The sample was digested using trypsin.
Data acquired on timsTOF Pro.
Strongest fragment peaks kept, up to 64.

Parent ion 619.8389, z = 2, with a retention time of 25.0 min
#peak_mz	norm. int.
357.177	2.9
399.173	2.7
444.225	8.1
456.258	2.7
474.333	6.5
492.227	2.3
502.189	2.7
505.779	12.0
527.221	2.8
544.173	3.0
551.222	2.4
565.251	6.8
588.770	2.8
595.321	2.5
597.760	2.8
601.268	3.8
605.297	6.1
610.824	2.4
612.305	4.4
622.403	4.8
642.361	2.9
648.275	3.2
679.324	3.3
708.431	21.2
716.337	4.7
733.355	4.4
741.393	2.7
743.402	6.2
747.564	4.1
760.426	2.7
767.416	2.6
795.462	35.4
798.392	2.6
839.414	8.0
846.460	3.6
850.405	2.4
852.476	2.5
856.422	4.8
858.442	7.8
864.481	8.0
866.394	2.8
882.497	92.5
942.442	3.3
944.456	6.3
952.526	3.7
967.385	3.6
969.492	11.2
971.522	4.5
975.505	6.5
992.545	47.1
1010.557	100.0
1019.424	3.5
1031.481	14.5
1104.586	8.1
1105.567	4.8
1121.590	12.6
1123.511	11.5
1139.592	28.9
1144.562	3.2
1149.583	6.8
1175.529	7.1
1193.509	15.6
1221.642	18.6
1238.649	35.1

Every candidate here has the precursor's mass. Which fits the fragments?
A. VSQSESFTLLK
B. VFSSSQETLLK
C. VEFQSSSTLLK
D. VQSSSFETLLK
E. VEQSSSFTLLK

E fits best. Matching the b and y ions to the spectrum gives 4 for A, 4 for B, 5 for C, 3 for D and 9 for E.

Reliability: 99%
Peak identities: 357.177 [b3+] | 474.333 [y4+] | 505.779 [y9++] | 610.824 [p-H2O++] | 708.431 [y6+] | 795.462 [y7+] | 864.481 [y8-H2O+] | 866.394 [b8+] | 882.497 [y8+] | 992.545 [y9-H2O+] | 1010.557 [y9+] | 1121.590 [y10-H2O+] | 1139.592 [y10+]